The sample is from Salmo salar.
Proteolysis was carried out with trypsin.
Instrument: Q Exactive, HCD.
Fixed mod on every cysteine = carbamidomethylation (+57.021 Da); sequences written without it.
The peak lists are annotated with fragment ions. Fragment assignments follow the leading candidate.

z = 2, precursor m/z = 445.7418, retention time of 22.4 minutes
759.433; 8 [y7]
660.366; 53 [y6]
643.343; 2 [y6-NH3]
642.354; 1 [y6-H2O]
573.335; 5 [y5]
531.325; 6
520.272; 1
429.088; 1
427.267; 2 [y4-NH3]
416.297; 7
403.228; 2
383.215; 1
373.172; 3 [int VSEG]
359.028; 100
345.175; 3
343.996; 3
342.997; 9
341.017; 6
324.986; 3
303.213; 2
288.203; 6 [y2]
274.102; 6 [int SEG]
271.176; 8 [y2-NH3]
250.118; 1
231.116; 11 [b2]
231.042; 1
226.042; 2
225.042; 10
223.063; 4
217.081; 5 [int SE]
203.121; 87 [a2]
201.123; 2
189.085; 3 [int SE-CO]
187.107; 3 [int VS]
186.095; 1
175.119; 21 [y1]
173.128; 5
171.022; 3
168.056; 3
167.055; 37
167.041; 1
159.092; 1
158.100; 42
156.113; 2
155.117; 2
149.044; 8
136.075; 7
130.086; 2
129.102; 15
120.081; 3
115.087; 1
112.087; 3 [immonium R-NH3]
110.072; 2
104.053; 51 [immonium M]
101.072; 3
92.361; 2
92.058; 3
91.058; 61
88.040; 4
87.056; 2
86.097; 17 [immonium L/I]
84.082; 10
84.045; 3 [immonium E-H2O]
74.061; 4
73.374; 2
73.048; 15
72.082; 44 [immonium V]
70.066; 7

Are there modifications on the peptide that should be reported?
None.

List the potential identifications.
MVSEGVLR - very high, 98%

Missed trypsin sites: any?
Zero missed sites.

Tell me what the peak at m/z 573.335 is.
m/z 573.335 corresponds to y5, i.e. the last 5 residues (EGVLR), charge 1+.